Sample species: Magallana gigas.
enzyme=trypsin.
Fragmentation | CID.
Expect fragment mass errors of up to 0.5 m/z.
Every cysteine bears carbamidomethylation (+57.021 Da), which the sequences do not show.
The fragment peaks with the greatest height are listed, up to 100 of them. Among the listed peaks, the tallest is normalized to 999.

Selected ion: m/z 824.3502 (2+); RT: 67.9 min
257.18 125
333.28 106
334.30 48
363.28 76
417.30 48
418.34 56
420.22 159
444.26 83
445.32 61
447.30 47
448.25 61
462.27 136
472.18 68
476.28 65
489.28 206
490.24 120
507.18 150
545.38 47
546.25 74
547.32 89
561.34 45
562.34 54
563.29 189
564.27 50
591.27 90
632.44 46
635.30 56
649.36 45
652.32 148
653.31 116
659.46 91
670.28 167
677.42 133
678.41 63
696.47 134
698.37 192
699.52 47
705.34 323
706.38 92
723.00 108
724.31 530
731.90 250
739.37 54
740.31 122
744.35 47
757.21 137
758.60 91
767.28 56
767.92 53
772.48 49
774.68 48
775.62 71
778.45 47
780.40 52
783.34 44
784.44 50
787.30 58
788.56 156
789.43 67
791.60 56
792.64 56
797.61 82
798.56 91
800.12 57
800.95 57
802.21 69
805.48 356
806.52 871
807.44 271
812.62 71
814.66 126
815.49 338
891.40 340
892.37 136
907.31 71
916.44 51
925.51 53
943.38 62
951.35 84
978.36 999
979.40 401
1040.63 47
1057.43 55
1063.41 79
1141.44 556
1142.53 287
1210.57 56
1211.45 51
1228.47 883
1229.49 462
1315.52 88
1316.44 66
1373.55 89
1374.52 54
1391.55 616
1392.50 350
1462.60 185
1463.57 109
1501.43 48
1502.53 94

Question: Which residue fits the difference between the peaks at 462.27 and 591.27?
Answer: The separation is 129.00, consistent with glutamate (E) at residue mass 129.04.

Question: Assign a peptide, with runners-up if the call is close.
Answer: NAAYSYSWNEEGEK
Confidence in the match: 99%
Other candidates: -

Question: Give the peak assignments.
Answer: y(3)+ at 333.28, y(4)+ at 462.27, y(5)+ at 591.27, y(6)+ at 705.34, y(7)+ at 891.40, y(8)+ at 978.36, y(9)+ at 1141.44, y(10)+ at 1228.47, y(11)+ at 1391.55, y(11)++ at 696.47, y(12)+ at 1462.60, y(12)++ at 731.90, y(13)++ at 767.28, b(3)+ at 257.18, b(4)+ at 420.22, b(5)+ at 507.18, b(6)+ at 670.28, b(7)+ at 757.21, b(8)+ at 943.38, b(9)+ at 1057.43, b(11)+ at 1315.52, b(13)+ at 1501.43, y(4)-H2O+ at 444.26, y(10)-H2O+ at 1210.57, y(11)-H2O+ at 1373.55, y(12)-H2O++ at 723.00, b(5)-H2O+ at 489.28, b(6)-H2O+ at 652.32, b(7)-H2O+ at 739.37, b(7)-NH3+ at 740.31, b(8)-H2O+ at 925.51, precursor-H2O++ at 815.49, y(6)+ 13C at 706.38, y(7)+ 13C at 892.37, y(8)+ 13C at 979.40, y(9)+ 13C at 1142.53, y(10)+ 13C at 1229.49, b(11)+ 13C at 1316.44, y(11)+ 13C at 1392.50, y(12)+ 13C at 1463.57

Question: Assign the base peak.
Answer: m/z: 978.36 | Ion: y(8)+ | Description: the last 8 residues (SWNEEGEK), charge 1+